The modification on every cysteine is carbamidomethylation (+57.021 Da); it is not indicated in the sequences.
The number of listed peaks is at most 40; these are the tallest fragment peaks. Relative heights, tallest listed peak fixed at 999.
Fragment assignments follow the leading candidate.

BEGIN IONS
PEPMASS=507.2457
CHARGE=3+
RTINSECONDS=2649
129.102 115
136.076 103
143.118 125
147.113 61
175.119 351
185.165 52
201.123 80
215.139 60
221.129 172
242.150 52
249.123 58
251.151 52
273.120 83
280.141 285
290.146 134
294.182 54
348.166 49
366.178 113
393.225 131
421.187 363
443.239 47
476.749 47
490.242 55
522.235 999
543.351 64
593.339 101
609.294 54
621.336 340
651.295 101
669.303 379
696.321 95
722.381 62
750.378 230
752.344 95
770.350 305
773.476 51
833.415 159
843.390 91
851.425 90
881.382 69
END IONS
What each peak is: {"175.119": "y1 +R", "290.146": "y2 +D", "421.187": "y3 +M", "522.235": "y4 +T", "669.303": "y5 +F", "770.350": "y6 +T", "280.141": "b3 +AAH", "393.225": "b4 +L", "621.336": "b6 +DI", "750.378": "b7 +E", "851.425": "b8 +T", "273.120": "y2-NH3", "651.295": "y5-H2O", "752.344": "y6-H2O", "881.382": "y7-H2O", "490.242": "b5-H2O", "833.415": "b8-H2O", "593.339": "a6", "722.381": "a7", "221.129": "int TF-CO", "249.123": "int TF", "251.151": "int HL", "366.178": "int HLD"}
Possible sequences:
* AAHLDIETFTMDR (0.99)
Mods: none; Error: +1.0 ppm; Cleavages seen: 9 of 12; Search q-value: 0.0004; Neutral mass: 1518.715 Da

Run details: Proteins were subjected to digestion with trypsin. Instrument: Orbitrap Fusion Lumos.